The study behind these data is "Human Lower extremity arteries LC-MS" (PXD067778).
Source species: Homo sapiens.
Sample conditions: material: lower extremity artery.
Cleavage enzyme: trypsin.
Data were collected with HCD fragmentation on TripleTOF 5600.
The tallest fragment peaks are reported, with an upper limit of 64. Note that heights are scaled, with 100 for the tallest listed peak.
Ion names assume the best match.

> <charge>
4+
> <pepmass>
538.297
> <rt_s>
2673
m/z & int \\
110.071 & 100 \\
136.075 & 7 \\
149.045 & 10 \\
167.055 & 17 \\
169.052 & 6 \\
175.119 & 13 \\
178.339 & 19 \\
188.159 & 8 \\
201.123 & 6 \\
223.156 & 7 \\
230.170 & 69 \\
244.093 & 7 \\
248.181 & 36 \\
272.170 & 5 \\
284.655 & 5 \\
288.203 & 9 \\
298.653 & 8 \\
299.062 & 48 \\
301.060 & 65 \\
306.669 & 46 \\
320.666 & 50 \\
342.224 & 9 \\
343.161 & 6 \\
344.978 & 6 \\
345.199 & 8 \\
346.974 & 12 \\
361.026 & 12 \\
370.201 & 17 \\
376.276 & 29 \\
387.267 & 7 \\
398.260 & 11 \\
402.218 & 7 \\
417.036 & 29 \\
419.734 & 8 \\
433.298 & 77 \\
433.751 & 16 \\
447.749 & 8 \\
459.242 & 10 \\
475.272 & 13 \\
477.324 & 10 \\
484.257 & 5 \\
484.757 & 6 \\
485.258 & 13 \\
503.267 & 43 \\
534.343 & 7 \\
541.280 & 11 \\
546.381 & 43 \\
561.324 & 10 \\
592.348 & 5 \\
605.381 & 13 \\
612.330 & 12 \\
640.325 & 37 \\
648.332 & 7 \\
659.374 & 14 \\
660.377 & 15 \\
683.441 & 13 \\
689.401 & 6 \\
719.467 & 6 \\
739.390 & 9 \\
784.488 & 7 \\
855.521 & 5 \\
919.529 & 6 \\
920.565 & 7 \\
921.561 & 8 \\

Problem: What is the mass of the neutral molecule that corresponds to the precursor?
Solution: It is 2149.159 Da, since (m/z − 1.00728) × 4 gives that value.

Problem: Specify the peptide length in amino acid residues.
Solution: It has 16 residues.

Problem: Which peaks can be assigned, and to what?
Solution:
376.276 → y1 +K(tmt)
433.298 → y2 +G
546.381 → y3 +I
683.441 → y4 +H
342.224 → y4^2+
784.488 → y5 +T
855.521 → y6 +A
345.199 → b1 +(tmt)-D
402.218 → b2 +G
503.267 → b3 +T
640.325 → b4 +H
320.666 → b4^2+
739.390 → b5 +V
370.201 → b5^2+
419.734 → b6^2+ +V
484.257 → b7^2+ +E
541.280 → b8^2+ +N
648.332 → b10^2+ +VD
485.258 → b3-H2O
475.272 → a3
612.330 → a4
244.093 → int. EN
343.161 → int. VEN
110.071 → H immonium
230.170 → cleaved tag
484.757 → b7^2+ M+1

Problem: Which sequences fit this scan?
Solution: (tmt)-DGTHVVENVDATHIGK(tmt)
P(correct): 99%
Not ruled out: none

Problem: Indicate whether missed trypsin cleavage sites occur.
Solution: No missed cleavages.

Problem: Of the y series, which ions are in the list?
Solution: y1, y2, y3, y4, y5 and y6.

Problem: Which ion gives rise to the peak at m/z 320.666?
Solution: The peak at m/z 320.666 is b4^2+: the first 4 residues (DGTH), charge 2+.

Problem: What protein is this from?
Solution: Coagulation factor XIII A chain (F13A1, P00488), residues 448 to 463.